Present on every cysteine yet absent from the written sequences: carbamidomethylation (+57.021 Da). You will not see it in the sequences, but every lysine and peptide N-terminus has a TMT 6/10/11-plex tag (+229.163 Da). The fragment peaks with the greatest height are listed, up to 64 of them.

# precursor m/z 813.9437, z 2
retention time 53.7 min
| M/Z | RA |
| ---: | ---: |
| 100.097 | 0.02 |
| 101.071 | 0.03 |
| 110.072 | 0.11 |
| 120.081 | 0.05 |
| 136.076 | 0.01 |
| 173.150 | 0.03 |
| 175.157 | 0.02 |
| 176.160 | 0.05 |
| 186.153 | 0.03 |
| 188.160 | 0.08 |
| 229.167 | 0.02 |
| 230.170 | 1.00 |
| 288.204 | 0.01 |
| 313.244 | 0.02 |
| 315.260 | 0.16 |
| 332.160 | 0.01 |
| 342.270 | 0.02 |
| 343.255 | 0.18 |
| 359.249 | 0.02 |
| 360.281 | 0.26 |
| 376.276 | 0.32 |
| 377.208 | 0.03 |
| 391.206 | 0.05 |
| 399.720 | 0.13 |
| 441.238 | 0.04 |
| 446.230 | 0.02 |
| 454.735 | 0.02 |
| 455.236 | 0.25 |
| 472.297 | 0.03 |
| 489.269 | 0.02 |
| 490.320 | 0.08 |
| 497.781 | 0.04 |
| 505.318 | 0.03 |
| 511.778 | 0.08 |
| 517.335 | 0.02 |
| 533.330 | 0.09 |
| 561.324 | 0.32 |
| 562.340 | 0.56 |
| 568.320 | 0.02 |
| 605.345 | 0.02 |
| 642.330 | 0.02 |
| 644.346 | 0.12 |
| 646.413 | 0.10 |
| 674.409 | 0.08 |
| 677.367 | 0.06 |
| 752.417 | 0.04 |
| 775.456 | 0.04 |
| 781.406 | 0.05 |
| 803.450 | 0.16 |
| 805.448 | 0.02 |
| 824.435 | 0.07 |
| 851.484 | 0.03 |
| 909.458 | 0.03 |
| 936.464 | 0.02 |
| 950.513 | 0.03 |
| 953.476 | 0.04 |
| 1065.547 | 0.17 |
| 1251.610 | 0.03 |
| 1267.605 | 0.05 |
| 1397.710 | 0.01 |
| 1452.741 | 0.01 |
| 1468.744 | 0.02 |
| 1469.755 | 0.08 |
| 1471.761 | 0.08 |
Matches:
1. LW[Dioxidation]IEFDGEK 0.90
Molecular formula: C70[13C]8H117N13[15N]2O22
Theoretical neutral mass: 1625.8707 Da
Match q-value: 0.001
Order not shown by the fragments: none
Ion assignments: 230.170 -> intact tag; 562.340 -> y3; 561.324 -> b2; 376.276 -> y1; 343.255 -> b1; 1065.547 -> b6; 803.450 -> b4; 315.260 -> a1; 646.413 -> a3; 533.330 -> a2; 674.409 -> b3; 824.435 -> y5; 677.367 -> y4; 1267.605 -> y8-NH3; 120.081 -> imm. F; 775.456 -> a4; 953.476 -> y6; 505.318 -> y2; 950.513 -> b5; 1251.610 -> b8; 359.249 -> y1-NH3; 332.160 -> int. W[Dioxidation]I

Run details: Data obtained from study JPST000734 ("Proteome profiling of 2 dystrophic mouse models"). Organism(s): Mus musculus. Experimental condition: strain: C57BL/6 background; material: tibialis anterior muscle; health: mixed: healthy and Duchenne muscular dystrophy models; multiplexed genotypes: wild type, mdx, mdx52 (3 mice each); fraction: IEF fraction 32. The peptides result from digestion with trypsin. Spectra were acquired by HCD fragmentation; the instrument was Q Exactive.